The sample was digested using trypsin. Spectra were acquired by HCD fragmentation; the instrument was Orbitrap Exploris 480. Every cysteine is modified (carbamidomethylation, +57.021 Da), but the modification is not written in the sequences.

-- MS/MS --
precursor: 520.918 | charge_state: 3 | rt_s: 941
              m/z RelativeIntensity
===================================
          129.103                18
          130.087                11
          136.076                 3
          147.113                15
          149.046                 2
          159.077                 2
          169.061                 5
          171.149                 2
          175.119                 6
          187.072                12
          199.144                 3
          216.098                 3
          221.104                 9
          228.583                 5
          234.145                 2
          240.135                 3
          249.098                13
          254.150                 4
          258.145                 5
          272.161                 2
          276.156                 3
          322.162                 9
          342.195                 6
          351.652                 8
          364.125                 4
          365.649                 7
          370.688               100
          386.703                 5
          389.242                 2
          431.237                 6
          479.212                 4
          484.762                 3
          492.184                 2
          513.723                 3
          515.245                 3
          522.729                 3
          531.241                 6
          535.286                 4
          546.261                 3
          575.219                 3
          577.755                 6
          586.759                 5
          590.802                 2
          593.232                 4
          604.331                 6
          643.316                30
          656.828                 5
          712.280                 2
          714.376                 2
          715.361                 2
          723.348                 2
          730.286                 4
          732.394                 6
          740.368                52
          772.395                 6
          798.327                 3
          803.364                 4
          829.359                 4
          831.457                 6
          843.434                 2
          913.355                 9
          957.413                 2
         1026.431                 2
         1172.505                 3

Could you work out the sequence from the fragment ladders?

Since the precursor at m/z 520.918 has charge 3+, its neutral mass is 1559.732 Da.

We read the y series from the C-terminus, starting from water plus a proton (19.018):
y1 147.113: +128.095 = K
y2 276.156: +129.043 = E
y3 389.242: +113.086 = L/I
y5 604.331: +215.089 = a gap that fits N + T, or Q + S (order open)
y6 732.394: +128.063 = Q
y7 831.457: +99.063 = V
From the end of the y ladder to the whole peptide (MH+): 729.28 = a gap of unknown composition

b ladder from the N-terminus, baseline proton = 1.007:
b2 249.098: +248.091 = a gap that fits M(+15.99) + T (order open)
b3 364.125: +115.027 = D
b4 492.184: +128.059 = Q
b5 593.232: +101.048 = T
b6 730.286: +137.054 = H
b7 829.359: +99.073 = V
b8 957.413: +128.054 = Q
b10 1172.505: +215.092 = a gap that fits N + T, or Q + S (order open)
Step from the last b ion to MH+ less water: 370.22 = a gap of unknown composition

That gives <gap 248.091>DQTHVQ<gap 215.092>LEK; these steps do not settle the rest. L is written for L/I.

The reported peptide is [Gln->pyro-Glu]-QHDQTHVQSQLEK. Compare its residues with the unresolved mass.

The gap of 248.091 is [Gln->pyro-Glu]-QH, calculated 248.091.
The gap of 215.092 is SQ, calculated 215.091.
Whole peptide: calculated 1559.733 Da, measured 1559.732.

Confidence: 99%
Labelled peaks:
| m/z | ion |
|---|---|
| 129.103 | y1-18 |
| 130.087 | y1-17 |
| 147.113 | y1 |
| 221.104 | a2 |
| 249.098 | b2 |
| 258.145 | y2-18 |
| 276.156 | y2 |
| 364.125 | b3 |
| 365.649 | b6^2 |
| 389.242 | y3 |
| 479.212 | b8^2 |
| 484.762 | y8^2 |
| 492.184 | b4 |
| 513.723 | b9-18^2 |
| 515.245 | p-17^3 |
| 522.729 | b9^2 |
| 535.286 | y9^2 |
| 575.219 | b5-18 |
| 577.755 | b10-18^2 |
| 586.759 | b10^2 |
| 590.802 | y10-17^2 |
| 593.232 | b5 |
| 604.331 | y5 |
| 656.828 | y11^2 |
| 712.280 | b6-18 |
| 714.376 | y6-18 |
| 715.361 | y6-17 |
| 730.286 | b6 |
| 732.394 | y6 |
| 829.359 | b7 |
| 831.457 | y7 |
| 957.413 | b8 |
| 1026.431 | b9-18 |
| 1172.505 | b10 |
Further peaks fit a co-eluting peptide: EGIPPDQQR (2+), giving y1 175.119, b2 187.072, y3 431.237, y4 546.261, y5 643.316, y6 740.368